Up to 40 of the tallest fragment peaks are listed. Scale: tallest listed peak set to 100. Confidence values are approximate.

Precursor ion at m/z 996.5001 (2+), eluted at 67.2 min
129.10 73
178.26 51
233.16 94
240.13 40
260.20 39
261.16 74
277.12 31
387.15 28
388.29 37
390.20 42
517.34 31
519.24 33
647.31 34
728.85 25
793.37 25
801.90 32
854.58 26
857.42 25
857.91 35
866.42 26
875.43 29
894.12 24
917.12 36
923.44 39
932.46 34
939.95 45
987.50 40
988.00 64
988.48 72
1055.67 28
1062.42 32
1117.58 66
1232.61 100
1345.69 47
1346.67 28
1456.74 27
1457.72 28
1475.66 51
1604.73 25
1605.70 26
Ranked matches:
* LFEEQLDKNNEDEKLK - 0.99
Theoretical neutral mass: 1990.9848 Da | Bonds covered: 11 of 15 | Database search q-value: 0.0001 | Observed mass: 1990.986 Da
Assigned peaks:
129.10,y1-H2O
233.16,a2
260.20,y2
261.16,b2
277.12,int(FE)
387.15,int(EEQ)
388.29,y3
390.20,b3
517.34,y4
519.24,b4
647.31,b5
801.90,y13++
857.91,b14-H2O++
866.42,y14++
923.44,b15++
939.95,y15++
987.50,precursor-H2O++
988.00,precursor-H2O++ 13C
1117.58,y9
1232.61,y10
1345.69,y11
1456.74,y12-NH3
1475.66,b12

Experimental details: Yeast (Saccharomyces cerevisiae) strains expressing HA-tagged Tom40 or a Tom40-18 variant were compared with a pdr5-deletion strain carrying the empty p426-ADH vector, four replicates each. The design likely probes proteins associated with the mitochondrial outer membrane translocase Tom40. Conditions of this sample: organism: Saccharomyces cerevisiae. The protein sample was treated with trypsin for digestion. The peptide ions were fragmented by HCD.